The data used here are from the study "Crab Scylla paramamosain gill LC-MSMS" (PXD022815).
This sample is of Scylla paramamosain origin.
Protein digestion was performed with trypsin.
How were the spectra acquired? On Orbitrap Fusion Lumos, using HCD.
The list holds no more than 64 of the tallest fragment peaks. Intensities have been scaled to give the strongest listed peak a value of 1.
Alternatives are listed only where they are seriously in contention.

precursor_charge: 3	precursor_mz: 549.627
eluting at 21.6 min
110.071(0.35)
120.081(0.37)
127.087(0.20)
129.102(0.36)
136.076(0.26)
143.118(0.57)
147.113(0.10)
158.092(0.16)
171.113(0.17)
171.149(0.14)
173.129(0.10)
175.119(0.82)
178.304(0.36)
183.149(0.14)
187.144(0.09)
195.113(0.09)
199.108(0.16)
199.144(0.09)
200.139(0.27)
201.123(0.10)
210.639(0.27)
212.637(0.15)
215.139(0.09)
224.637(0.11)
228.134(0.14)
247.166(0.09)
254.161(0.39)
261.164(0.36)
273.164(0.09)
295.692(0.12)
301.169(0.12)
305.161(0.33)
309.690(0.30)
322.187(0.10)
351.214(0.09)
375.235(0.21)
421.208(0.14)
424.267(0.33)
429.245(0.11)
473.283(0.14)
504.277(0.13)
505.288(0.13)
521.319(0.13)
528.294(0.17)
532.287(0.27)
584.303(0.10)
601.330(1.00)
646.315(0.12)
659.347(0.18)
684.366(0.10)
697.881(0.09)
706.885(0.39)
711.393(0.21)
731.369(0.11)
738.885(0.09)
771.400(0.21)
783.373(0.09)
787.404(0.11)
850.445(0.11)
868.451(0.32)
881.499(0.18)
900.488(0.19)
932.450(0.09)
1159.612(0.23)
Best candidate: GLPRPPPPSM[Oxidation]PESLR, 0.99
Modified residues: oxidation on M10
Chemical formula: C72H119N21O21S
Bond coverage: 9 of 14
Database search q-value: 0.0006
Source protein: Phosphate carrier protein, mitochondrial (O3P69_008000, A0AAW0T008)
Location: 329-343
Species: Scylla paramamosain
Observed mass: 1645.859 Da
Assigned peaks:
| m/z | ion |
|---|---|
| 143.118 | a2 |
| 158.092 | y1-NH3 |
| 171.113 | b2 |
| 175.119 | y1 |
| 212.637 | b4(2+) |
| 261.164 | b5(2+) |
| 301.169 | y5(2+) |
| 309.690 | b6(2+) |
| 351.214 | internal PRP |
| 375.235 | y3 |
| 424.267 | b4 |
| 504.277 | y4 |
| 521.319 | b5 |
| 528.294 | p-CH4SO(3+) |
| 584.303 | y5-NH3 |
| 601.330 | y5 |
| 684.366 | y6-CH4SO |
| 706.885 | y13-CH4SO(2+) |
| 738.885 | y13(2+) |
| 771.400 | y7-CH4SO |
| 868.451 | y8-CH4SO |
| 881.499 | b9-H2O |
| 932.450 | y8 |
| 1159.612 | y11-CH4SO |